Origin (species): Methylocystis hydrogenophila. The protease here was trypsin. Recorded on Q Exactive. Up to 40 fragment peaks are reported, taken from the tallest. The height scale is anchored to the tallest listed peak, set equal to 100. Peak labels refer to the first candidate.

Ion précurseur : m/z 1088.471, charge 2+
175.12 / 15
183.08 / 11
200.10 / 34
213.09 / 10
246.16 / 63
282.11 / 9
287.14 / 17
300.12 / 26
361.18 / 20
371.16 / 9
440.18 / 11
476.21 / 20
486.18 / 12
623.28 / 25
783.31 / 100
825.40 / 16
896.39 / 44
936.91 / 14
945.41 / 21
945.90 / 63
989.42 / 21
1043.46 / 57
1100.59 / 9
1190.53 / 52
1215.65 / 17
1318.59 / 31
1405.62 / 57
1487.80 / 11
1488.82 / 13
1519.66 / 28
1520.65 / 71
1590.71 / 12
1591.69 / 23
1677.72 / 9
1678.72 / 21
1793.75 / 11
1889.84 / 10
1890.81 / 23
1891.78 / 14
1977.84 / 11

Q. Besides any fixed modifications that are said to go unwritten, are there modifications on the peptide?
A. Yes. Modification(s): carbamidomethylation on C14.

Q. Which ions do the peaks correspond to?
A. y1 = 175.12, y2 = 246.16, y3 = 361.18, y4 = 476.21, y5 = 623.28, y6 = 783.31, y7 = 896.39, y8 = 1043.46, y9 = 1190.53, y10 = 1318.59, y11 = 1405.62, y12 = 1519.66, y13 = 1590.71, y16^2+ = 945.41, b2 = 200.10, b3 = 287.14, b2-NH3 = 183.08, int(PD) = 213.09, int(SPD-H2O) = 282.11, int(SPD) = 300.12, int(PDSA) = 371.16

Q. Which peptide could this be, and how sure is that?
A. AQSPDSANSQFFIC(cam)FDDAR [0.99]